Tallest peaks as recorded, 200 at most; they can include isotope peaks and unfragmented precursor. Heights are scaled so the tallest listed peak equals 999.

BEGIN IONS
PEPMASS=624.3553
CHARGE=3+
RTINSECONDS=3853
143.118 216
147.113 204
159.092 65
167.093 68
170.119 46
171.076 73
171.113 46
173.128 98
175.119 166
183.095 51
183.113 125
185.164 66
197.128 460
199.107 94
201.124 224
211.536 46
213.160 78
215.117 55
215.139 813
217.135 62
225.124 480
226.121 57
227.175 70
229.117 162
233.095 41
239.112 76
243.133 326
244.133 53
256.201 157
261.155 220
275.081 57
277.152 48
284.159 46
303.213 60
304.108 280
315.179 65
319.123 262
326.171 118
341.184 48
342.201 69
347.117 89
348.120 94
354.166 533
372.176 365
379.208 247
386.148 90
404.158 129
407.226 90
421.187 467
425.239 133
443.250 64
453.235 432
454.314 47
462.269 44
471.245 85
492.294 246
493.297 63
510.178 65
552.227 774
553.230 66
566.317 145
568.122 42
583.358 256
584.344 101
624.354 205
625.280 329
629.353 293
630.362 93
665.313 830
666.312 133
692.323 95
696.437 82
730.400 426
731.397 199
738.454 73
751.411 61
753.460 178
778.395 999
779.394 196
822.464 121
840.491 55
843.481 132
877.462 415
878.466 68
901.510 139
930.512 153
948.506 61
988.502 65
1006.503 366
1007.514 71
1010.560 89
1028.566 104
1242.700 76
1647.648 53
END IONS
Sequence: RLIAELGSTSITHLGFR, 99%
Theoretical neutral mass: 1870.0425 Da
Explained intensity: 19%
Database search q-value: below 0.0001
Species: Bos taurus
Measured neutral mass: 1870.044 Da
Residues whose order the peaks leave open: R1-A4, G15-F16
Ion assignments: y_1 at 175.119; y_5^2 at 315.179; y_3 at 379.208; b_4 at 454.314; b_9-18^2 at 462.269; y_4 at 492.294; y_4 isotope at 493.297; b_5 at 583.358; p^3 at 624.354; y_5 at 629.353; y_5 isotope at 630.362; b_6 at 696.437; y_6 at 730.400; y_6 isotope at 731.397; b_7 at 753.460; b_8 at 840.491; y_7 at 843.481; y_8 at 930.512; b_10-18 at 1010.560; b_10 at 1028.566; b_12 at 1242.700
Further peaks fit a co-eluting peptide: ELEVLLMC[Carbamidomethyl]NK/2 at m/z 624.82, with y_1 at 147.113; b_2 at 243.133; y_2 at 261.155; b_3 at 372.176; y_3 at 421.187; b_4 at 471.245; y_4 at 552.227; y_5 at 665.313; y_6 at 778.395; y_7 at 877.462; y_8 at 1006.503

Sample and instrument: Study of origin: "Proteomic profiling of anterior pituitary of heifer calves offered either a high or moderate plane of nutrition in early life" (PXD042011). Sample organism: Bos taurus. The protein sample was treated with trypsin for digestion. Fragmentation by HCD; spectra measured on Q Exactive HF.